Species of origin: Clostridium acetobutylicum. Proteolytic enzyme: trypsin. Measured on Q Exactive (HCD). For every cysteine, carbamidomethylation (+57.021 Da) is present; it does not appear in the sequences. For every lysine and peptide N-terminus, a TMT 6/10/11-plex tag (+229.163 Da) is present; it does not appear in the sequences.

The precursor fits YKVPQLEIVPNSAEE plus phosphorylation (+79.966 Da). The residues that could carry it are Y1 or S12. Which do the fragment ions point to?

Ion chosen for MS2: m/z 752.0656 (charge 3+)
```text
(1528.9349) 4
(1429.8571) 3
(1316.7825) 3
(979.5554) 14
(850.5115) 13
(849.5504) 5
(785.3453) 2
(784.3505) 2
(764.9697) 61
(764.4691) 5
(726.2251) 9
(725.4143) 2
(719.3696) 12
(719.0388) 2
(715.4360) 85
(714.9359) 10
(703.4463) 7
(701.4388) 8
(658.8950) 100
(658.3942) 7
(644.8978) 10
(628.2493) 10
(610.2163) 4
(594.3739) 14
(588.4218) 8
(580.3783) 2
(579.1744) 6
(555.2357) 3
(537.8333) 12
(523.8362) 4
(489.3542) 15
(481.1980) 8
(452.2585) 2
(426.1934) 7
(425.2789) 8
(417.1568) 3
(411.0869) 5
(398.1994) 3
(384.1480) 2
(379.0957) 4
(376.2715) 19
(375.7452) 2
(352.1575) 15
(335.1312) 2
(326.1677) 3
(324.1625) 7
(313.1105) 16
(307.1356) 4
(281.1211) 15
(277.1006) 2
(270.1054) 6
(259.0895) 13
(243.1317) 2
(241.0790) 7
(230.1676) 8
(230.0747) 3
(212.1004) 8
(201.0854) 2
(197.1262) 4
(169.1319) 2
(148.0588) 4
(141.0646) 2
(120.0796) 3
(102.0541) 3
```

Ion evidence (b(7)++ at 658.8950, b(8)++ at 715.4360 and b(9)++ at 764.9697) fits S12, not Y1. Result: site S12, YKVPQLEIVPNS[Phospho]AEE.

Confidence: firm
Marked peaks: 102.0541: imm. E, 148.0588: y(1), 169.1319: int. VP-CO, 197.1262: int. VP, 201.0854: int. AE, 212.1004: int. PN, 230.1676: cleaved tag, 243.1317: int. LE, 259.0895: y(2)-H2O, 277.1006: y(2), 375.7452: b(2)++, 379.0957: int. PNS[Phospho], 417.1568: y(4)-H3PO4, 425.2789: b(3)++, 537.8333: b(5)++, 579.1744: int. PNS[Phospho]AE, 594.3739: b(6)++, 628.2493: y(6)-H3PO4, 658.8950: b(7)++, 715.4360: b(8)++, 726.2251: y(6), 764.9697: b(9)++, 849.5504: b(3), 1316.7825: b(7), 1429.8571: b(8), 1528.9349: b(9)